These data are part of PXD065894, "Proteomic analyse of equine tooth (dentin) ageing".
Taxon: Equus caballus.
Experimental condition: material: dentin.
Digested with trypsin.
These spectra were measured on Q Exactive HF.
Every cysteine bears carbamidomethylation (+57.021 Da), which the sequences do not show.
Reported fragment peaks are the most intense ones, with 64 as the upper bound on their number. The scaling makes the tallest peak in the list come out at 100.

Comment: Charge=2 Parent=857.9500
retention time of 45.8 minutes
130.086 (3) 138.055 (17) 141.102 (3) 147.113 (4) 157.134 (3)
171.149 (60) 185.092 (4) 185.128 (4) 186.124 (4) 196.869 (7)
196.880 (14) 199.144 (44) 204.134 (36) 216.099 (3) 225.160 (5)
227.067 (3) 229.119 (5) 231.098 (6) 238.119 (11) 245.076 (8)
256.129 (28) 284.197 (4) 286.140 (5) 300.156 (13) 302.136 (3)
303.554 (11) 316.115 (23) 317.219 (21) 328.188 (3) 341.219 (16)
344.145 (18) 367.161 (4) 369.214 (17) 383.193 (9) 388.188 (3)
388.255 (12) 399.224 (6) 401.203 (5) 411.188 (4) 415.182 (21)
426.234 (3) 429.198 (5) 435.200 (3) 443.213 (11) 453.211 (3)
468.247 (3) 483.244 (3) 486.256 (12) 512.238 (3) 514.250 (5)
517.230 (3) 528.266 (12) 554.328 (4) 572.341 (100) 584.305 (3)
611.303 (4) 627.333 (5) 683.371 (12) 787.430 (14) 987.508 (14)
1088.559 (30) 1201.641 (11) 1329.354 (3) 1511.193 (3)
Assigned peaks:
147.113	y1+
204.134	y2+
317.219	y3+
388.255	y4+
572.341	y6+
787.430	y8+
987.508	y10+
1088.559	y11+
1201.641	y12+
199.144	b2+
328.188	b3+
443.213	b4+
514.250	b5+
627.333	b6+
130.086	y1-NH3+
186.124	y2-H2O+
554.328	y6-H2O+
683.371	y7-NH3+
171.149	a2+
486.256	a5+
157.134	int. AL-CO
185.092	int. PS
185.128	int. AL
216.099	int. SQ
227.067	int. EN[+0.9840]-H2O
229.119	int. VE
231.098	int. TE
238.119	int. PSA-H2O
245.076	int. EN[+0.9840]
256.129	int. PSA
300.156	int. N[+0.9840]AL
302.136	int. TEA
316.115	int. EN[+0.9840]A
344.145	int. VEN[+0.9840]
369.214	int. PSAI
401.203	int. N[+0.9840]ALT
415.182	int. VEN[+0.9840]A
426.234	int. PSAIG
429.198	int. EN[+0.9840]AL
Peptide candidates:
- VVEN[+0.9840]ALTEASQPSAIGK, 0.99
Modified residues: deamidation on N4
Theoretical neutral mass: 1713.8785 Da
Bonds covered: 12 of 16
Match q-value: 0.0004
Protein: Dentin sialophosphoprotein (DSPP, F7BYK3)
Residues: 326-342
Organism: Equus caballus